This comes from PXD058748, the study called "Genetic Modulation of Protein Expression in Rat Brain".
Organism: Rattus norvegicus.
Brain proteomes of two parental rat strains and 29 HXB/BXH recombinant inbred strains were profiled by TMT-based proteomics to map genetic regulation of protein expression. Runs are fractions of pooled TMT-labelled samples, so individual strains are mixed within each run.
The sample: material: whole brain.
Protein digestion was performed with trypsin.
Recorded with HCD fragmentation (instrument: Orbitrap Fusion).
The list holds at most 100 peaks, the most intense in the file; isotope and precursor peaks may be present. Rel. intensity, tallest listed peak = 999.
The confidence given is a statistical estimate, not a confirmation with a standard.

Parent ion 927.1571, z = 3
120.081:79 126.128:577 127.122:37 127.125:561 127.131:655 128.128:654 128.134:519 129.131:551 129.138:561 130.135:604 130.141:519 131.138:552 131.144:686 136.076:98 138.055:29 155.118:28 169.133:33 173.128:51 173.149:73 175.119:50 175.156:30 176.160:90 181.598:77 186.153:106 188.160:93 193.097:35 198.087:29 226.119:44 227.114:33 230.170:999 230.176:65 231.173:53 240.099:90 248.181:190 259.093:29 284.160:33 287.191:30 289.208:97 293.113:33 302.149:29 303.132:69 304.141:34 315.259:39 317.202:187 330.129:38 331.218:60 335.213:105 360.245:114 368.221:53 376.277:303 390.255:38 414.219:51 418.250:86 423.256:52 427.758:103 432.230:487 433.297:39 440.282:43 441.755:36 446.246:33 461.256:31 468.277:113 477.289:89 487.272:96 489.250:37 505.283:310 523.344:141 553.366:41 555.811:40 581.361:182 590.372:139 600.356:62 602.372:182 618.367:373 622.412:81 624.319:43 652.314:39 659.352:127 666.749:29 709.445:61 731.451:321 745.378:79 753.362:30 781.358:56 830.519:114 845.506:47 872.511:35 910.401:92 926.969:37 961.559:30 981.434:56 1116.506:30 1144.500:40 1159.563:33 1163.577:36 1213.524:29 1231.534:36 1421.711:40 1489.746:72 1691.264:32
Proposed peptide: (+229.16)-STSILVMLTDGDANTGESRPEK(+229.16)
Certainty: 99%
Theoretical neutral mass: 2778.4475 Da
Mass error: +0.7 ppm
Cleavages seen: 12 of 21
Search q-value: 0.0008
From protein: Inter-alpha-trypsin inhibitor heavy chain H3 (Itih3, Q63416)
Location: 386-407
Precursor neutral mass: 2778.449 Da
Fragment assignments: 376.277 -> y1 | 602.372 -> y3 | 845.506 -> y5 | 423.256 -> y5^2 | 659.352 -> y10^2 | 1489.746 -> y12 | 745.378 -> y12^2 | 317.202 -> b1 | 418.250 -> b2 | 505.283 -> b3 | 618.367 -> b4 | 731.451 -> b5 | 830.519 -> b6 | 961.559 -> b7 | 487.272 -> b3-H2O | 600.356 -> b4-H2O | 289.208 -> a1 | 390.255 -> a2 | 477.289 -> a3 | 590.372 -> a4 | 230.170 -> whole tag | 126.128 -> reporter ion | 127.122 -> reporter ion | 127.125 -> reporter ion | 127.131 -> reporter ion | 128.128 -> reporter ion | 128.134 -> reporter ion | 129.131 -> reporter ion | 129.138 -> reporter ion | 130.135 -> reporter ion | 130.141 -> reporter ion | 131.138 -> reporter ion | 131.144 -> reporter ion | 231.173 -> whole tag 13C